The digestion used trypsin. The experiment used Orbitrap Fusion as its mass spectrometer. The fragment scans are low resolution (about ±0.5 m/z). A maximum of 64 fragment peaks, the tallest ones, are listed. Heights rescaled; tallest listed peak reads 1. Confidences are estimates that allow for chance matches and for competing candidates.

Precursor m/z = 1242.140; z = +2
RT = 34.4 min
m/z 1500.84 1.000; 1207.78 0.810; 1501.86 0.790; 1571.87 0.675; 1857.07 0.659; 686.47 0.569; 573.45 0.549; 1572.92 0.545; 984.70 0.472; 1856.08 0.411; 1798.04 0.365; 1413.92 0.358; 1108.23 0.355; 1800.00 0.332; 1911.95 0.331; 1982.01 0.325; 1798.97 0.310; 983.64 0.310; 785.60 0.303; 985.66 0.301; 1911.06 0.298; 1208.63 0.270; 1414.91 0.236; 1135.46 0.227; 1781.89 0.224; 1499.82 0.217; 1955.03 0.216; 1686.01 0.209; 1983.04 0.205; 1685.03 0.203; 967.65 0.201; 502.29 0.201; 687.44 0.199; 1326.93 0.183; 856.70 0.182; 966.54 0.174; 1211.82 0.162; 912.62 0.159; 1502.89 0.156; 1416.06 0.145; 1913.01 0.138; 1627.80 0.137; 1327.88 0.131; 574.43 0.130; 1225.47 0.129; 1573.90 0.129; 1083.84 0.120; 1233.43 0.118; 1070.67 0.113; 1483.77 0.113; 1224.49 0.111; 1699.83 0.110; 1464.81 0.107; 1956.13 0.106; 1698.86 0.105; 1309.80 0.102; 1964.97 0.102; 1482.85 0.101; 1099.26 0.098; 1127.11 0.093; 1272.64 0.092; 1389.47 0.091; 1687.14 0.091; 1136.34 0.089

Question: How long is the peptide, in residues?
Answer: 25 residues long.

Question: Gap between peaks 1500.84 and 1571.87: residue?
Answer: Measured gap 71.03 versus residue mass 71.04: a match to alanine (A).

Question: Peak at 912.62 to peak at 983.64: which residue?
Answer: The residue mass of alanine (A) is 71.04, which matches the gap of 71.02.

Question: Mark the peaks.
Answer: y5 (502.29), y6 (573.45), y7 (686.47), y8 (785.60), y9 (856.70), y10 (984.70), y11 (1083.84), y12 (1211.82), y13 (1326.93), y14 (1413.92), y15 (1500.84), y16 (1571.87), y17 (1685.03), y19 (1856.08), y20 (1955.03), y23^2 (1135.46), b9 (912.62), b10 (983.64), b11 (1070.67), b13 (1272.64), b15 (1499.82), b16 (1627.80), b17 (1698.86), b18 (1798.04), b19 (1911.06), b20 (1982.01), y10-17 (967.65), y13-17 (1309.80), b10-17 (966.54), b20-17 (1964.97), b15-17 or y15-18 (1482.85), parent-18^2 (1233.43), y6 isotope (574.43), y7 isotope (687.44), y10 isotope (985.66), y13 isotope (1327.88), y14 isotope (1414.91), y15 isotope (1501.86), y16 isotope (1572.92), y17 isotope (1686.01), b17 isotope (1699.83), b19 isotope (1911.95), y20 isotope (1956.13), b20 isotope (1983.04)

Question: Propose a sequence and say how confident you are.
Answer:
  VDGQEVGNLASSDQVQAVIAGAINK (prob. 0.99)

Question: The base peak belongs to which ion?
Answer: That's y15 at m/z 1500.84, in other words the last 15 residues (SSDQVQAVIAGAINK), charge 1+.